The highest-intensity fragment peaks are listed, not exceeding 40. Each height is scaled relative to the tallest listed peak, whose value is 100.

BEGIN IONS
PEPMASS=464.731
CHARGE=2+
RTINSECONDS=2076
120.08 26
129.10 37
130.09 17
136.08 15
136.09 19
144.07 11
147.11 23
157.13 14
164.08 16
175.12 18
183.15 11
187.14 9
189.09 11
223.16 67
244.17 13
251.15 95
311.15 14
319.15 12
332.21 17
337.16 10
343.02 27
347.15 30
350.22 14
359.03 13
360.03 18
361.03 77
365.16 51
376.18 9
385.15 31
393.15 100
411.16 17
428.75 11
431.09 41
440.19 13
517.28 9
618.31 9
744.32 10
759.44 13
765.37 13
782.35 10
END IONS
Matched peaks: 147.11 y1, 376.18 y4, 618.31 y6, 765.37 y7, 164.08 b1, 311.15 b2, 440.19 b3, 782.35 b7, 129.10 y1-H2O, 130.09 y1-NH3, 136.09 a1, 120.08 F immonium
Peptide: [Delta:H(2)C(2)]-HFELGGDK
P(correct): 85%
Also possible: none close
Modifications: an acetaldehyde adduct on the N-terminus; Theoretical neutral mass: 927.4450 Da; Share of listed intensity explained: 21%; Cleavages seen: 5 of 7; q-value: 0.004; Order taken from the database: G5-D7

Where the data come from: Derived from Homo sapiens. Protease used: trypsin. Spectra from Q Exactive HF, fragmentation method HCD.